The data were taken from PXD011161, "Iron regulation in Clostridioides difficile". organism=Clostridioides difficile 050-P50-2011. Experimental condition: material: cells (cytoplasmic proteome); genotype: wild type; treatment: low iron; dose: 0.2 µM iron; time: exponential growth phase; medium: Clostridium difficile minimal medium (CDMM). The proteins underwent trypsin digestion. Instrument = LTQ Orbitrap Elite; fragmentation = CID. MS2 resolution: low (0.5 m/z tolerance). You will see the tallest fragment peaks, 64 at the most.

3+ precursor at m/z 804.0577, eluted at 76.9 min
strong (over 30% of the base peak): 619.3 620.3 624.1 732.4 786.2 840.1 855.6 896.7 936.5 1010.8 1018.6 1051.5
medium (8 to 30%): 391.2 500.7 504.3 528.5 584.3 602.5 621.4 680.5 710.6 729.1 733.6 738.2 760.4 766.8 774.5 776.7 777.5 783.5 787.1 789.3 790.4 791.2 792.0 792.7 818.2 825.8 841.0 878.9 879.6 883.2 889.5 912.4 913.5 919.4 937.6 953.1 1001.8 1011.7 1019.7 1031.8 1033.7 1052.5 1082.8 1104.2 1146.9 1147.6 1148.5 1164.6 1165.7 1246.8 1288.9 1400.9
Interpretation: M(ox)ETEIPTTVEVLDGFIDLDEK
Reliability: 99%
Competing matches: nothing close
Modifications: oxidation on M1 | Calculated mass: 2409.1509 Da | Error: +0.2 ppm | Cleavages seen: 11 of 20 | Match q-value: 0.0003 | Source protein: Formylglycinamidine ribonucleotide synthetase (purL_1, A0A381I4Y3) | Organism: Clostridioides difficile | Residues whose order the peaks leave open: M1-I5, P6-T8, E10-V11, D19-K21
Interpreted peaks:
391.2 → y3
504.3 → y4
619.3 → y5
620.3 → b5
621.4 → b5 13C
624.1 → b11^2
680.5 → b12^2
729.1 → b13-18^2
732.4 → y6
733.6 → y6 13C
738.2 → b13^2 or y13-17^2
840.1 → b15^2
879.6 → y7
896.7 → b16^2
919.4 → b8
936.5 → y8
937.6 → y8 13C
1010.8 → b18^2
1018.6 → b9
1019.7 → b9 13C
1051.5 → y9
1052.5 → y9 13C
1147.6 → b10 or y10-17
1164.6 → y10
1165.7 → y10 13C
1246.8 → b11 or y11-17